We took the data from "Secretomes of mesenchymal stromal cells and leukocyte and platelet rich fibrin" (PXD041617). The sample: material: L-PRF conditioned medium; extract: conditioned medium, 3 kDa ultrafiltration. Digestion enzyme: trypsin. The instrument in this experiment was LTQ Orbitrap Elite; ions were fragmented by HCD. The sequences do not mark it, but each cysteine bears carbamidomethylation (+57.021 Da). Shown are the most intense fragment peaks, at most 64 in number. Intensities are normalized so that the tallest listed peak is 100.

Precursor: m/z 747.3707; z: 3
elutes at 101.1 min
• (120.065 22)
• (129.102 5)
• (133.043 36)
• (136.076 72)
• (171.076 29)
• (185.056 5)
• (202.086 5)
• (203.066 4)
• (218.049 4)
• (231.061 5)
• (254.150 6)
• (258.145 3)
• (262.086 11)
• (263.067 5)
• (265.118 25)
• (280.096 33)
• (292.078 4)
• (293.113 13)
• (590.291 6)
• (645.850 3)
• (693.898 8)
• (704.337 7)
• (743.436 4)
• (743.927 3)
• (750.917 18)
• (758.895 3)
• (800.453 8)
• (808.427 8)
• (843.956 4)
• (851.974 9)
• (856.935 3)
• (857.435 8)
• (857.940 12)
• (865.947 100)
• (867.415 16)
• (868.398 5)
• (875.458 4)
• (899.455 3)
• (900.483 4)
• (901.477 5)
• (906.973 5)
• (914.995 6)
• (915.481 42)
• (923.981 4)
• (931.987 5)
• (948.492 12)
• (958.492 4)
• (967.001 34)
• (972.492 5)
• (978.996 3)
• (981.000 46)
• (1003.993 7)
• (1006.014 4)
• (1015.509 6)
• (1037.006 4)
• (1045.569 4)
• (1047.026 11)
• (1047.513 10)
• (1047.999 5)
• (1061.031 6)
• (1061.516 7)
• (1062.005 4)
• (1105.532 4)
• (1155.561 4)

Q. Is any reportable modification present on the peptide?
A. None.

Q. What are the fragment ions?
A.
mz,ion
120.065,y1
133.043,imm(C(cam))
203.066,a2
231.061,b2
262.086,y2-H2O
280.096,y2
292.078,internal-MC
645.850,b11(2+)
758.895,b13(2+)
808.427,b14(2+)
856.935,b15-H2O(2+)
857.435,b15-NH3(2+)
857.940,b15-NH3(2+)+i
865.947,b15(2+)
906.973,b16-NH3(2+)
915.481,b16(2+)
948.492,y16(2+)
972.492,b17-NH3(2+)
981.000,b17(2+)

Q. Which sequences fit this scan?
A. DDNPNLPRLVRPEVDVMCT (strong, 90%)

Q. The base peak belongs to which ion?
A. m/z 865.947, ion b15(2+), the first 15 residues (DDNPNLPRLVRPEVD), charge 2+.